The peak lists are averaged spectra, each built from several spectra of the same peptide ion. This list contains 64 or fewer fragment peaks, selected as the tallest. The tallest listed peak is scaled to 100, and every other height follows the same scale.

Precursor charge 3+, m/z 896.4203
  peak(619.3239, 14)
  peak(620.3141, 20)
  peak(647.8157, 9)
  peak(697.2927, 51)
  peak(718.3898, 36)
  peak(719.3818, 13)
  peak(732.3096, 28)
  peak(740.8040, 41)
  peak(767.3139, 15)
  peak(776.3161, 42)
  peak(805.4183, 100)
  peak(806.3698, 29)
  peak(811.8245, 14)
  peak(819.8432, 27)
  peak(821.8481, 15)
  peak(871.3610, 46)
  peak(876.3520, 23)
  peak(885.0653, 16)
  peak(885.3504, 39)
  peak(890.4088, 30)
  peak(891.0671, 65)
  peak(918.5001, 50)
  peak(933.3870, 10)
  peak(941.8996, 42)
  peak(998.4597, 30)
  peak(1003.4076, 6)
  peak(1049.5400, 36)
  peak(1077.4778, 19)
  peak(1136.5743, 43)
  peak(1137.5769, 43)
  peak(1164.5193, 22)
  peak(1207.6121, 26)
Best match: LNEGAAHGPTESN[Deamidated]NSASMLSVETIEK (prob. 0.45); or LNEGAAHGPTESNN[Deamidated]SASMLSVETIEK (prob. 0.40)
Positional isomers that this scan does not fully resolve.
Labelled peaks, taking the likeliest candidate: y5+ 619.3239, y6+ +V 718.3898, y7+ +S 805.4183, y8+ +L 918.5001, y9+ +M 1049.5400, y10+ +S 1136.5743, y11+ +A 1207.6121, y12++ +S 647.8157, b11+ 1077.4778, b12+ +S 1164.5193, b14++ +N[Deamidated]N 697.2927, b15++ +S 740.8040, b16++ +A 776.3161, b17++ +S 819.8432, b18++ +M 885.3504, b19++ +L 941.8996, b15-NH3++ 732.3096, b16-H2O++ 767.3139, b18-H2O++ 876.3520, b19-NH3++ 933.3870, parent-H2O+++ 890.4088, y6+ 13C 719.3818, y10+ 13C 1137.5769

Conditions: This one is from Zea mays. The peptide ions were fragmented by CID.